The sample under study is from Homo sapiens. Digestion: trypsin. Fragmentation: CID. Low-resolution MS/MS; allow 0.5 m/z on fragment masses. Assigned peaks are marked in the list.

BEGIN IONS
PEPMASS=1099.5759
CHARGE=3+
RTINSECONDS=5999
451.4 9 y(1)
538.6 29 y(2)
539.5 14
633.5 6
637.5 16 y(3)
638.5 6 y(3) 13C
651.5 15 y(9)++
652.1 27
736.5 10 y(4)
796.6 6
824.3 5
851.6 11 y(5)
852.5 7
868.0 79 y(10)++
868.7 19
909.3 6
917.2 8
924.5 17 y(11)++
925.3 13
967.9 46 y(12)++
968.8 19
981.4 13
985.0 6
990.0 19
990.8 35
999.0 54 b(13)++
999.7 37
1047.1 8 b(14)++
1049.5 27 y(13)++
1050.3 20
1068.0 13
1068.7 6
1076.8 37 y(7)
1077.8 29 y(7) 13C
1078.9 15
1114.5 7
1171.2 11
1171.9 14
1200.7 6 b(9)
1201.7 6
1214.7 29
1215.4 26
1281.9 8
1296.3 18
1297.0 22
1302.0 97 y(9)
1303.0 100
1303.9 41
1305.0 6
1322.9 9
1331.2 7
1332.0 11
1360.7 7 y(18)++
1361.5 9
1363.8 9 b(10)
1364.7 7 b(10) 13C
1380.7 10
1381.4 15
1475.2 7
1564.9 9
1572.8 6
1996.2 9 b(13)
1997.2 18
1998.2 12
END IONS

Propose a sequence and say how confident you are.
WYDLEYSNEYSLK(tmtpro)PQPQDVVSK(tmtpro)
Confidence: 0.99

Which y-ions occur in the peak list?
y1, y2, y3, y4, y5, y7, y9, y10, y11, y12, y13 and y18.

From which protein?
CCAAT/enhancer-binding protein zeta (CEBPZ, Q03701), residues 183 to 204.

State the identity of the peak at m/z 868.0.
Ion y(10)++ is the peak at m/z 868.0: the last 10 residues (KPQPQDVVSK), charge 2+.